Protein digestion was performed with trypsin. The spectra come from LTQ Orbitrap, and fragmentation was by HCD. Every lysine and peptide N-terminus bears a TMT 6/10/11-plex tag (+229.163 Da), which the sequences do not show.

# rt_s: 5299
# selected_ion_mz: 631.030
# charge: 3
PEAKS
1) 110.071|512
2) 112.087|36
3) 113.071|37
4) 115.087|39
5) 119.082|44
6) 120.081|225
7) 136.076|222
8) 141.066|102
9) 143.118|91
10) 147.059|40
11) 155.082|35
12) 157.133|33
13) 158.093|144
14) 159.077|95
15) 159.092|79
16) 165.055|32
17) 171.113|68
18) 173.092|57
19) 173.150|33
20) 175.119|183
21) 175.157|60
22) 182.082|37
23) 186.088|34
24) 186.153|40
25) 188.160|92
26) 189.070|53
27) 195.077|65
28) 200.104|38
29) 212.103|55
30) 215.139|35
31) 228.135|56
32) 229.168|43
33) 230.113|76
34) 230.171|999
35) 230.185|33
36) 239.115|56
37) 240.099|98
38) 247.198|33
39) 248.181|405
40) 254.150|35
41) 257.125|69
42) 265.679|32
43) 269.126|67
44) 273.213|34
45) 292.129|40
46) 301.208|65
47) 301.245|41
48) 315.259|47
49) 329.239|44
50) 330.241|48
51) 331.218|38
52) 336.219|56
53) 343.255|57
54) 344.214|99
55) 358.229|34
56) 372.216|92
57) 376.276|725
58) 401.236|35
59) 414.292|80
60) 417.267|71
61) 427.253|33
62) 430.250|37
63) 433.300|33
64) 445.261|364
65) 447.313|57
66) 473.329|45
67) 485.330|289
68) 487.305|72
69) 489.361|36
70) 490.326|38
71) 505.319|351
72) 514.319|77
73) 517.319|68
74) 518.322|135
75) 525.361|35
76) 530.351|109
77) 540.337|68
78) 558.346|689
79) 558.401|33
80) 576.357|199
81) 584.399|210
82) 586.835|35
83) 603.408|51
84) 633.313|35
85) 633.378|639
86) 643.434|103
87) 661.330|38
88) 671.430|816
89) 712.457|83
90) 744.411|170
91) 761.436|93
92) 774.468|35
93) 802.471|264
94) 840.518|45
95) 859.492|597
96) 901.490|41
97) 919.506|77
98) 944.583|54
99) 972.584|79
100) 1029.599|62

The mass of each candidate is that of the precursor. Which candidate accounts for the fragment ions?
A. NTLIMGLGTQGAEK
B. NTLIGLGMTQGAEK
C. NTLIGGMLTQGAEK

A; NTLIMGLGTQGAEK.

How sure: almost certain, 99%
Assignments: 141.07 (int. GT-H2O), 143.12 (int. GL-CO), 158.09 (int. QG-CO), 159.08 (int. GT), 171.11 (int. GL), 186.09 (int. QG), 189.07 (int. MG), 212.10 (int. TQ-H2O), 215.14 (int. TL), 228.14 (int. GLG), 230.11 (int. TQ), 230.17 (intact tag), 257.13 (int. QGA), 344.21 (b1), 372.22 (y5-H2O²⁺), 376.28 (y1), 417.27 (a2), 427.25 (b2-H2O), 445.26 (b2), 487.31 (y2-H2O), 505.32 (y2), 530.35 (a3), 540.34 (b3-H2O), 558.35 (b3), 576.36 (y3), 633.38 (y4), 643.43 (a4), 671.43 (b4), 744.41 (y5-NH3), 761.44 (y5), 802.47 (b5), 859.49 (b6), 901.49 (y7-H2O), 919.51 (y7), 944.58 (a7), 972.58 (b7), 1029.60 (b8)